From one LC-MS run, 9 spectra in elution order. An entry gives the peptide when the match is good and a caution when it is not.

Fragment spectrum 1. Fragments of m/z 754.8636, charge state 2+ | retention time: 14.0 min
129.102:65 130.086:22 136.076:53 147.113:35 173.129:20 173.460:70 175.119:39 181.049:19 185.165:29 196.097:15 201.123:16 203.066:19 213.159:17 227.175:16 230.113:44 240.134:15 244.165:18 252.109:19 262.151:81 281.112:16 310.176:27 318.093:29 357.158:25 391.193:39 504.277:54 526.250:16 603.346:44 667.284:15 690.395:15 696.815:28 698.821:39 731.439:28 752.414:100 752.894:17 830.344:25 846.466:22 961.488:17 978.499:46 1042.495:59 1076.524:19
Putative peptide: ISDNDDDKVIESR isolated at M+3
Certainty: almost certain
Calculated monoisotopic mass: 1504.7005 Da; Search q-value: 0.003; Observed mass: 1507.713 Da (M+3 peak)
Interpreted peaks:
129.102 65 unknown
130.086 22 unknown
136.076 53 unknown
147.113 35 unknown
173.129 20 a2
173.460 70 unknown
175.119 39 y1
181.049 19 unknown
185.165 29 unknown
196.097 15 unknown
201.123 16 b2
203.066 19 unknown
213.159 17 unknown
227.175 16 unknown
230.113 44 unknown
240.134 15 unknown
244.165 18 unknown
252.109 19 unknown
262.151 81 y2
281.112 16 unknown
310.176 27 unknown
318.093 29 unknown
357.158 25 unknown
391.193 39 y3
504.277 54 y4
526.250 16 unknown
603.346 44 y5
667.284 15 unknown
690.395 15 unknown
696.815 28 y12(2+)
698.821 39 unknown
731.439 28 y6
752.414 100 unknown
752.894 17 unknown
830.344 25 unknown
846.466 22 y7
961.488 17 y8
978.499 46 unknown
1042.495 59 unknown
1076.524 19 y9

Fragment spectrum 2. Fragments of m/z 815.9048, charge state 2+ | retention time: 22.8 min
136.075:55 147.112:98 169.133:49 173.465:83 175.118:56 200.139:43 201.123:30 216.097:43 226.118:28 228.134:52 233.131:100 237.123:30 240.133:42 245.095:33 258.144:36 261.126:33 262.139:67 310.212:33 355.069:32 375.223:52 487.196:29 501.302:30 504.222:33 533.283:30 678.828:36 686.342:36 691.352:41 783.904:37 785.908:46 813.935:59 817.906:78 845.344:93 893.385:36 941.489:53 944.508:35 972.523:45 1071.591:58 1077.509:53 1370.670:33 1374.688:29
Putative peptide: M[+15.9949]IN[+0.9840]GEKPDSPVALDK
Certainty: about even
Observed mass: 1629.795 Da
Interpreted peaks:
136.075 55 unknown
147.112 98 y1
169.133 49 unknown
173.465 83 unknown
175.118 56 unknown
200.139 43 unknown
201.123 30 unknown
216.097 43 unknown
226.118 28 unknown
228.134 52 unknown
233.131 100 a2
237.123 30 unknown
240.133 42 unknown
245.095 33 unknown
258.144 36 unknown
261.126 33 b2
262.139 67 y2
310.212 33 unknown
355.069 32 unknown
375.223 52 y3
487.196 29 unknown
501.302 30 unknown
504.222 33 unknown
533.283 30 unknown
678.828 36 unknown
686.342 36 unknown
691.352 41 unknown
783.904 37 prec-64(2+)
785.908 46 unknown
813.935 59 unknown
817.906 78 unknown
845.344 93 unknown
893.385 36 unknown
941.489 53 y9
944.508 35 unknown
972.523 45 unknown
1071.591 58 unknown
1077.509 53 unknown
1370.670 33 y13
1374.688 29 unknown

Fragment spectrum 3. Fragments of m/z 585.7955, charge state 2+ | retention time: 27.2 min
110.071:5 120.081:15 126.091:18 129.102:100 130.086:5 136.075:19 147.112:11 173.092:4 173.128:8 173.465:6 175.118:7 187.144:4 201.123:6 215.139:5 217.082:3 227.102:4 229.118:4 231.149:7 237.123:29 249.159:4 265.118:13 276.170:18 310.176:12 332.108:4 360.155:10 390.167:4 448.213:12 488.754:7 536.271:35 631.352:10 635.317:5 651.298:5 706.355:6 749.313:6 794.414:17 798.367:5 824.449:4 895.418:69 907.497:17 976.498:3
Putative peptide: FKPFDPEYK
Certainty: almost certain
Calculated monoisotopic mass: 1169.5757 Da; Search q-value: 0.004; Observed mass: 1169.576 Da
Interpreted peaks:
110.071 5 unknown
120.081 15 Imm-F
126.091 18 unknown
129.102 100 y1-18
130.086 5 y1-17
136.075 19 Imm-Y
147.112 11 y1
173.092 4 unknown
173.128 8 unknown
173.465 6 unknown
175.118 7 unknown
187.144 4 unknown
201.123 6 unknown
215.139 5 unknown
217.082 3 unknown
227.102 4 internal PE
229.118 4 unknown
231.149 7 unknown
237.123 29 unknown
249.159 4 unknown
265.118 13 unknown
276.170 18 b2
310.176 12 y2
332.108 4 unknown
360.155 10 internal PFD
390.167 4 internal PEY
448.213 12 y7(2+)
488.754 7 unknown
536.271 35 y4
631.352 10 unknown
635.317 5 b5
651.298 5 y5
706.355 6 unknown
749.313 6 internal PFDPEY
794.414 17 unknown
798.367 5 y6
824.449 4 unknown
895.418 69 y7
907.497 17 unknown
976.498 3 unknown

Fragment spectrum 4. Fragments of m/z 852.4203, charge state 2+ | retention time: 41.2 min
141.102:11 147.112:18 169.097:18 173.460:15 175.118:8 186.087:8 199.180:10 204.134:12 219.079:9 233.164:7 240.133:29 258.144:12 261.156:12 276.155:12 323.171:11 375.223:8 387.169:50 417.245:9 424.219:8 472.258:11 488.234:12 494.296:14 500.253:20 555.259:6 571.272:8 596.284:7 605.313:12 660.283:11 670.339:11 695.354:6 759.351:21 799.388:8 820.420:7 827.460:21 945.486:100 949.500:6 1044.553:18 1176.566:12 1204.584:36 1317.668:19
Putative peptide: PAAM[+15.9949]IC[+57.0215]VPSGVTEVEK
Certainty: almost certain
Calculated monoisotopic mass: 1702.8270 Da; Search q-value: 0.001; Observed mass: 1702.826 Da
Interpreted peaks:
141.102 11 a2
147.112 18 y1
169.097 18 b2
173.460 15 unknown
175.118 8 unknown
186.087 8 unknown
199.180 10 unknown
204.134 12 unknown
219.079 9 internal AM[+15.9949]
233.164 7 unknown
240.133 29 b3
258.144 12 y2-18
261.156 12 unknown
276.155 12 y2
323.171 11 b4-64
375.223 8 y3
387.169 50 b4
417.245 9 unknown
424.219 8 unknown
472.258 11 a5
488.234 12 unknown
494.296 14 unknown
500.253 20 b5
555.259 6 unknown
571.272 8 internal PSGVTE
596.284 7 b6-64
605.313 12 y5
660.283 11 b6
670.339 11 unknown
695.354 6 b7-64
759.351 21 b7
799.388 8 unknown
820.420 7 prec-64(2+)
827.460 21 unknown
945.486 100 y9
949.500 6 unknown
1044.553 18 y10
1176.566 12 unknown
1204.584 36 y11
1317.668 19 y12

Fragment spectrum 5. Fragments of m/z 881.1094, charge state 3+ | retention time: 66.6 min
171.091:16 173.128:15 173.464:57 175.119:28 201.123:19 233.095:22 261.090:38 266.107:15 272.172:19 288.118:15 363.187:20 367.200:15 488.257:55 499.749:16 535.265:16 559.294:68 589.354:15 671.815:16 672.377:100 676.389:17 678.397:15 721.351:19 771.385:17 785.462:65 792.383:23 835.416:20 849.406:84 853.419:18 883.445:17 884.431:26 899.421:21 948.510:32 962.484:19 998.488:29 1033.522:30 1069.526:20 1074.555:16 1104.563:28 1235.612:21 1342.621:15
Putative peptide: VTDKIDYLTADVEDNYIIAGANAR isolated at M+1
Certainty: highly likely
Calculated monoisotopic mass: 2639.3079 Da; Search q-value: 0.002; Observed mass: 2640.306 Da (M+1 peak)
Interpreted peaks:
171.091 16 unknown
173.128 15 a2
173.464 57 unknown
175.119 28 y1
201.123 19 b2
233.095 22 unknown
261.090 38 unknown
266.107 15 unknown
272.172 19 unknown
288.118 15 internal TAD
363.187 20 unknown
367.200 15 unknown
488.257 55 y5
499.749 16 unknown
535.265 16 unknown
559.294 68 y6
589.354 15 unknown
671.815 16 unknown
672.377 100 y7
676.389 17 unknown
678.397 15 unknown
721.351 19 unknown
771.385 17 unknown
785.462 65 y8
792.383 23 unknown
835.416 20 b7
849.406 84 unknown
853.419 18 unknown
883.445 17 unknown
884.431 26 unknown
899.421 21 unknown
948.510 32 b8
962.484 19 unknown
998.488 29 unknown
1033.522 30 unknown
1069.526 20 unknown
1074.555 16 unknown
1104.563 28 unknown
1235.612 21 b11
1342.621 15 unknown

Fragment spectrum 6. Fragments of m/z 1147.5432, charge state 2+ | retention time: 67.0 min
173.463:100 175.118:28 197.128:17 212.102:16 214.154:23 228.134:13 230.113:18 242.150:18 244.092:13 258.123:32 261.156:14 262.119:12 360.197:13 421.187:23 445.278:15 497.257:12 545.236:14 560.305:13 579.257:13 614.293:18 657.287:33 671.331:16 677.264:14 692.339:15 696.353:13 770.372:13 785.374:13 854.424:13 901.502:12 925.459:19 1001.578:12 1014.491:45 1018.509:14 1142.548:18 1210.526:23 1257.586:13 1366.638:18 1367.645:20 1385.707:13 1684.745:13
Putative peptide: QIFNQMYGEESLYQDALNK isolated at M+3
Certainty: highly likely
Calculated monoisotopic mass: 2290.0576 Da; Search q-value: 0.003; Observed mass: 2293.072 Da (M+3 peak)
Interpreted peaks:
173.463 100 unknown
175.118 28 unknown
197.128 17 unknown
212.102 16 unknown
214.154 23 a2
228.134 13 unknown
230.113 18 unknown
242.150 18 b2
244.092 13 unknown
258.123 32 unknown
261.156 14 y2
262.119 12 unknown
360.197 13 unknown
421.187 23 unknown
445.278 15 y4
497.257 12 unknown
545.236 14 unknown
560.305 13 y5
579.257 13 unknown
614.293 18 b5-17
657.287 33 unknown
671.331 16 y6-17
677.264 14 unknown
692.339 15 unknown
696.353 13 unknown
770.372 13 unknown
785.374 13 unknown
854.424 13 unknown
901.502 12 unknown
925.459 19 unknown
1001.578 12 unknown
1014.491 45 unknown
1018.509 14 unknown
1142.548 18 unknown
1210.526 23 unknown
1257.586 13 unknown
1366.638 18 unknown
1367.645 20 unknown
1385.707 13 unknown
1684.745 13 unknown

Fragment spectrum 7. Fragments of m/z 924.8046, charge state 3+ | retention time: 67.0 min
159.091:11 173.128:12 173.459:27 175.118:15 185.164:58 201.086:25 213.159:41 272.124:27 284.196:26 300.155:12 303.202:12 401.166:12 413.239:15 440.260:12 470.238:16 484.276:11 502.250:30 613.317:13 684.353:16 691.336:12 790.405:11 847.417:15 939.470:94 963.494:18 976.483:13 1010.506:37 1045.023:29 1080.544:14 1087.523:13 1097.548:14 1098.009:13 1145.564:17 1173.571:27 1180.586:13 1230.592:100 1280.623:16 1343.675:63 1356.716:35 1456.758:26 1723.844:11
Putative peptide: VIAEAEAYN[+0.9840]GPSLIIGYAPC[+57.0215]ELHGVK
Certainty: highly likely
Calculated monoisotopic mass: 2771.3840 Da; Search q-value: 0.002; Observed mass: 2771.392 Da
Interpreted peaks:
159.091 11 unknown
173.128 12 unknown
173.459 27 unknown
175.118 15 unknown
185.164 58 a2
201.086 25 internal AE
213.159 41 b2
272.124 27 internal AEA
284.196 26 b3
300.155 12 unknown
303.202 12 y3
401.166 12 internal AEAE
413.239 15 b4
440.260 12 y4
470.238 16 y8(2+)
484.276 11 b5
502.250 30 unknown
613.317 13 b6
684.353 16 b7
691.336 12 unknown
790.405 11 unknown
847.417 15 b8
939.470 94 y8
963.494 18 y18(2+)
976.483 13 unknown
1010.506 37 y9
1045.023 29 y19(2+)
1080.544 14 y20(2+)
1087.523 13 unknown
1097.548 14 unknown
1098.009 13 unknown
1145.564 17 unknown
1173.571 27 y10
1180.586 13 y22(2+)
1230.592 100 y11
1280.623 16 y24(2+)
1343.675 63 y12
1356.716 35 unknown
1456.758 26 y13
1723.844 11 unknown

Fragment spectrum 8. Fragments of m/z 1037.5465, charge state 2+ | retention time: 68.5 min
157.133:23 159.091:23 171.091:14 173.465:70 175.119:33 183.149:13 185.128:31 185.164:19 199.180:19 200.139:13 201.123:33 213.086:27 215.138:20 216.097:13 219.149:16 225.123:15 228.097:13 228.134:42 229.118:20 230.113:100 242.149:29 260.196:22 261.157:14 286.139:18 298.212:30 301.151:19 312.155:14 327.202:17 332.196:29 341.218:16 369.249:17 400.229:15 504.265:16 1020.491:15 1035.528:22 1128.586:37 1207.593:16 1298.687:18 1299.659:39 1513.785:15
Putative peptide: ALLALNEEDQDTAVSEIIK isolated at M+2
Certainty: about even
Observed mass: 2073.078 Da (M+2 peak)
Interpreted peaks:
157.133 23 a2
159.091 23 unknown
171.091 14 unknown
173.465 70 unknown
175.119 33 unknown
183.149 13 unknown
185.128 31 b2
185.164 19 unknown
199.180 19 unknown
200.139 13 unknown
201.123 33 unknown
213.086 27 unknown
215.138 20 unknown
216.097 13 unknown
219.149 16 unknown
225.123 15 unknown
228.097 13 unknown
228.134 42 unknown
229.118 20 unknown
230.113 100 unknown
242.149 29 unknown
260.196 22 y2
261.157 14 unknown
286.139 18 unknown
298.212 30 b3
301.151 19 unknown
312.155 14 unknown
327.202 17 unknown
332.196 29 unknown
341.218 16 unknown
369.249 17 b4
400.229 15 unknown
504.265 16 unknown
1020.491 15 unknown
1035.528 22 unknown
1128.586 37 unknown
1207.593 16 unknown
1298.687 18 unknown
1299.659 39 unknown
1513.785 15 unknown

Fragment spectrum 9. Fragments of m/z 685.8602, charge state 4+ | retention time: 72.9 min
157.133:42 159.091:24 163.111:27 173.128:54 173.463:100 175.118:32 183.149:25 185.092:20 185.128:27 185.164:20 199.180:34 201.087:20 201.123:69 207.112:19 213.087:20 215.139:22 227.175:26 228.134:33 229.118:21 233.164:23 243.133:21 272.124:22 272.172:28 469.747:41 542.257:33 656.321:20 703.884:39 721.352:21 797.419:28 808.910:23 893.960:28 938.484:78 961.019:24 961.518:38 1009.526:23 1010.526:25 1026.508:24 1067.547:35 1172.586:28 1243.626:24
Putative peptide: AIAEAEAYPGPSLIIAYAPC[+57.0215]INHGIK isolated at M+1
Certainty: more likely than not
Close rivals: AIAEAEAYPGPSLIIAYAPC[+57.0215]INHGLK isolated at M+1, less likely
I/L variants: identical fragment masses.
Observed mass: 2739.412 Da (M+1 peak)
Interpreted peaks (first sequence):
157.133 42 a2
159.091 24 unknown
163.111 27 unknown
173.128 54 unknown
173.463 100 unknown
175.118 32 unknown
183.149 25 unknown
185.092 20 unknown
185.128 27 b2
185.164 20 unknown
199.180 34 unknown
201.087 20 unknown
201.123 69 unknown
207.112 19 unknown
213.087 20 unknown
215.139 22 unknown
227.175 26 unknown
228.134 33 unknown
229.118 21 unknown
233.164 23 unknown
243.133 21 unknown
272.124 22 internal AEA
272.172 28 unknown
469.747 41 y8(2+)
542.257 33 unknown
656.321 20 b7
703.884 39 unknown
721.352 21 unknown
797.419 28 unknown
808.910 23 unknown
893.960 28 unknown
938.484 78 y8
961.019 24 y18(2+)
961.518 38 y18(2+) 13C
1009.526 23 y9
1010.526 25 y9 13C
1026.508 24 unknown
1067.547 35 unknown
1172.586 28 y10
1243.626 24 y11

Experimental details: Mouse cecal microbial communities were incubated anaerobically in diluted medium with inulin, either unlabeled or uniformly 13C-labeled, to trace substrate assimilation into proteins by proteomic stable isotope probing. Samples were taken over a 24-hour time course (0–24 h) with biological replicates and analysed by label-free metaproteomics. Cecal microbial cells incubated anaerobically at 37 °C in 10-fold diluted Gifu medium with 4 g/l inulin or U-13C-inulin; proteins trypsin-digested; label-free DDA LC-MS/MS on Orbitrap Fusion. Protease used: trypsin. Instrument: Orbitrap Fusion, HCD.